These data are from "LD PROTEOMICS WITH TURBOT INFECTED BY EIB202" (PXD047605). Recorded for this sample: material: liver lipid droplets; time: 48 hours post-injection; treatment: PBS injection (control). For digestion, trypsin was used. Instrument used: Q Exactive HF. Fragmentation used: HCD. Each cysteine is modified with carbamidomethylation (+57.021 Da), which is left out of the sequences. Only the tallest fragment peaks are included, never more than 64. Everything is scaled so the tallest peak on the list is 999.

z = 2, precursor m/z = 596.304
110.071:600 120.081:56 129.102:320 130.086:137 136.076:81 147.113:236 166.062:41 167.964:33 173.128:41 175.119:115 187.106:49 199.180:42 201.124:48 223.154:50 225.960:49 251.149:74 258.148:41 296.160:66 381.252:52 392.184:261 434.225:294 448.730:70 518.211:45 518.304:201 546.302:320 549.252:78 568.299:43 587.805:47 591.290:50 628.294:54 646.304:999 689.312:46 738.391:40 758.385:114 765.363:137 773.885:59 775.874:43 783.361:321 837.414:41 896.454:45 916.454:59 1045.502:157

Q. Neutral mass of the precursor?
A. The expression (m/z − 1.00728) × 2 evaluates to 1190.593 Da.

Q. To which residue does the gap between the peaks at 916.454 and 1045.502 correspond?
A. Measured gap 129.048 versus residue mass 129.043: a match to glutamate (E).

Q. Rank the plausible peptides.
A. (pyro)-QAIIHPDTGEK [very strong, 99%]

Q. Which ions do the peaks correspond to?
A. 110.07 (immonium H), 129.10 (y1-18), 130.09 (y1-17), 147.11 (y1), 223.15 (int(IH-28)), 251.15 (int(IH)), 258.15 (y2-18), 296.16 (b3), 392.18 (y7^2+), 434.23 (y4), 448.73 (y8^2+), 546.30 (b5), 549.25 (y5), 628.29 (y6-18), 646.30 (y6), 758.39 (b7), 765.36 (y7-18), 783.36 (y7), 896.45 (y8), 916.45 (b9), 1045.50 (b10)

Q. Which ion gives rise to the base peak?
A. You are looking at y6 at m/z 646.304, which corresponds to the last 6 residues (PDTGEK), charge 1+.

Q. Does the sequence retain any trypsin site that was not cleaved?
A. Zero missed sites.

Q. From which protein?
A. Sidoreflexin (SMAX5B_009432, A0A2U9C5E4), residues 77 to 87; the same sequence is also encoded elsewhere (other genes: 5).

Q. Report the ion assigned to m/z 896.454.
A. m/z 896.454 represents y8, namely the last 8 residues (IHPDTGEK), charge 1+.